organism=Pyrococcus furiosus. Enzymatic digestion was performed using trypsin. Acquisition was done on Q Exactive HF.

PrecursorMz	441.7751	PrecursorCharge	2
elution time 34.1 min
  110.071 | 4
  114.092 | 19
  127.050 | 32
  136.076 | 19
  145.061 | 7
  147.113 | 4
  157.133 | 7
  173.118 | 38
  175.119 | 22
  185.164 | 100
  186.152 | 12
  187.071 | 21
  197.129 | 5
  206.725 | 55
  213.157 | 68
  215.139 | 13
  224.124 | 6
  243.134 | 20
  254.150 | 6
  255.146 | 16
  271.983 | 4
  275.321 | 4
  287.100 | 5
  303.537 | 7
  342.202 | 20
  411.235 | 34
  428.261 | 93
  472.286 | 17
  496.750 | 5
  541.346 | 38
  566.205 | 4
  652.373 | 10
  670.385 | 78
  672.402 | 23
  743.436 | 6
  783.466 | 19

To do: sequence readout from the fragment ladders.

Taking the precursor at m/z 441.7751 with its charge of 2+, we get a neutral mass of 881.536 Da.

y ladder as read from the C-terminus, with water plus a proton (19.018) as the base:
y1 175.119: +156.101 = R
y 428.261: +253.142 = maybe P + R; order not shown
y 541.346: +113.085 = L/I
y 670.385: +129.039 = E
y 783.466: +113.081 = L/I
From the last y ion to the whole peptide (MH+): 99.08 = V

b ladder, read from the N-terminal end, beginning with a proton (1.007):
b2 213.157: +212.150 = maybe L/I + V; order not shown
b3 342.202: +129.045 = E

So far the sequence reads VLEL[253.142 Da]R, with masses in place of the unread parts. L = Leu or Ile.

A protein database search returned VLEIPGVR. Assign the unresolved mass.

253.142 = PGV (calculated 253.143)
Its calculated mass is 881.533 Da, and the precursor gives 881.536.

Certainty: 99%
Identified fragments:
- 175.119: y1
- 185.164: a2
- 213.157: b2
- 215.139: int(LE-28)
- 243.134: int(LE)
- 254.150: int(PGV)
- 342.202: b3
- 411.235: y4-17
- 428.261: y4
- 541.346: y5
- 652.373: y6-18
- 670.385: y6
- 783.466: y7